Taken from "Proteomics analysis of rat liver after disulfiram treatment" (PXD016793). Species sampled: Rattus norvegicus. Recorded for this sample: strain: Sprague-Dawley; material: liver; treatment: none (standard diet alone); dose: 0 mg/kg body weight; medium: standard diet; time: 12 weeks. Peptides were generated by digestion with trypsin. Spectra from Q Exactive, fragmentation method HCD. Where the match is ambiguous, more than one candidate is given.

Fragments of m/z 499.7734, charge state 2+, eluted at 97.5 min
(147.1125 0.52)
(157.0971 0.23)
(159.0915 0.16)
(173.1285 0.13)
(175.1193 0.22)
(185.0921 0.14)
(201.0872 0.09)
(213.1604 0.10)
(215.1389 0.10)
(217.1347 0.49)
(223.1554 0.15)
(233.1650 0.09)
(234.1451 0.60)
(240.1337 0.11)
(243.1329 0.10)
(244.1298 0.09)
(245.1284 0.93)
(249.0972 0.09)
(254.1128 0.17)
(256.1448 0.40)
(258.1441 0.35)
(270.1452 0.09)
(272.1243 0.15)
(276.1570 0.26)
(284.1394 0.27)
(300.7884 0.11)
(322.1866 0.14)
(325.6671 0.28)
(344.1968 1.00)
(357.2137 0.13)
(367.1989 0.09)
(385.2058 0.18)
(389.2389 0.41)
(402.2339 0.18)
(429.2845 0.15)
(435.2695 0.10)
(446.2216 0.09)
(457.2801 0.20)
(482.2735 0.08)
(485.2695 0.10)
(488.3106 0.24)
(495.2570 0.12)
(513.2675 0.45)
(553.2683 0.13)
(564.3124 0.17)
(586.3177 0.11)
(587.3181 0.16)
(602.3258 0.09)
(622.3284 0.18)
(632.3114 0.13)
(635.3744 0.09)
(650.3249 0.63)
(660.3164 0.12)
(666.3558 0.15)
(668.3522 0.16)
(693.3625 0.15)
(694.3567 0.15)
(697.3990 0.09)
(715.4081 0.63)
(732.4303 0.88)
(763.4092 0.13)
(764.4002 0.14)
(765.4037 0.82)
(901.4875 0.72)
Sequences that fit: {"PWLRPDSK": 0.99}
Modifications: none | Formula: C46H71N13O12 | Calculated mass: 997.5345 Da | Measured neutral mass: 997.532 Da | Specificity: one end was not made by the enzyme
Peak labels: y1+ (147.1125); imm(W) (159.0915); y2+ (234.1451); a2+ (256.1448); b2+ (284.1394); y4+ (446.2216); internal LRPD (482.2735); y5+ (602.3258); y6-H2O+ (697.3990); y6+ (715.4081); b6+ (765.4037); y7+ (901.4875)